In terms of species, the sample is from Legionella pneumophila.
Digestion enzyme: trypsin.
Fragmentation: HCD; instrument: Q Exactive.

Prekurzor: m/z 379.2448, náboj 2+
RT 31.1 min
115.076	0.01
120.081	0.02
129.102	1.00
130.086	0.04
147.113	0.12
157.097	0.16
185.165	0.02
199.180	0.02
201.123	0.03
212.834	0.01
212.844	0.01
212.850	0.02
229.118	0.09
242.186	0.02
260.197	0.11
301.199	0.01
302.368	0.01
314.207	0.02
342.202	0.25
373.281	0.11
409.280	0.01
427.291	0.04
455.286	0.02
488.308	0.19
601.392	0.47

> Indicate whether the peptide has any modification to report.
None to report.

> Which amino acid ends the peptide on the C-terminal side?
K, that is, lysine.

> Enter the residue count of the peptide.
A total of 7 residues.

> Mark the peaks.
m/z 129.102: a2
m/z 130.086: y1-17
m/z 147.113: y1
m/z 157.097: b2
m/z 201.123: int. ID-28
m/z 229.118: int. ID
m/z 242.186: a3
m/z 260.197: y2
m/z 301.199: y5(2+)
m/z 342.202: int. IDL
m/z 373.281: y3
m/z 455.286: int. IDLI
m/z 488.308: y4
m/z 601.392: y5

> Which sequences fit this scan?
GVIDLIK, secure, 99%

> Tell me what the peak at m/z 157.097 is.
m/z 157.097 is assigned as b2, that is, the first 2 residues (GV), charge 1+.

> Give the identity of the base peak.
m/z 129.102, ion a2, the first 2 residues (GV), charge 1+, minus CO.

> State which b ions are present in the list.
b2.